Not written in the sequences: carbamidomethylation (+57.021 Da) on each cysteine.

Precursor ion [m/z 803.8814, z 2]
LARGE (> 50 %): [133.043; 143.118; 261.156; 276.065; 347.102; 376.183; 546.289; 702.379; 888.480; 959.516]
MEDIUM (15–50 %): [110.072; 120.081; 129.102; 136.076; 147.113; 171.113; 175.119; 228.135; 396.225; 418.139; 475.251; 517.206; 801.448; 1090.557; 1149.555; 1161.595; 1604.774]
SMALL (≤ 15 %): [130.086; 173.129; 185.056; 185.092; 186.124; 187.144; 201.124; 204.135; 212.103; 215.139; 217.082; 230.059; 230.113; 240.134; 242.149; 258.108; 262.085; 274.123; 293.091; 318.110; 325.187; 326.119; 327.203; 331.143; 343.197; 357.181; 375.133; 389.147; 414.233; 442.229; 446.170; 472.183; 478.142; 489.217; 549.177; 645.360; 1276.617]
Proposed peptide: AVCDAMASVGVAVDGGK (99%)
Modified residues: only the fixed ones
Molecular formula: C65H111N19O24S2
Theoretical neutral mass: 1605.7491 Da
Precursor error: -0.5 ppm
Intensity explained: 73%
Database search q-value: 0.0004
Fragment annotation:
129.102  y1-H2O
130.086  y1-NH3
133.043  imm C(cam)
143.118  a2
147.113  y1
171.113  b2
186.124  y2-H2O
204.135  y2
228.135  int. GVA
261.156  y3
274.123  int. AMA
276.065  int. CD
318.110  int. DAM
327.203  int. VGVA
331.143  b3
343.197  int. SVGV
347.102  int. CDA
375.133  int. VCD
376.183  y4
389.147  int. DAMA
446.170  b4
475.251  y5
478.142  int. CDAM
517.206  b5
546.289  y6
645.360  y7
702.379  y8
801.448  y9
888.480  y10
959.516  y11
1090.557  y12
1161.595  y13
1276.617  y14

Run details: Species in the dataset: Spodoptera frugiperda and Trichoplusia ni. Peptides were generated by digestion with trypsin. Where isotope peaks gave a fragment's charge, it was converted to its singly charged m/z.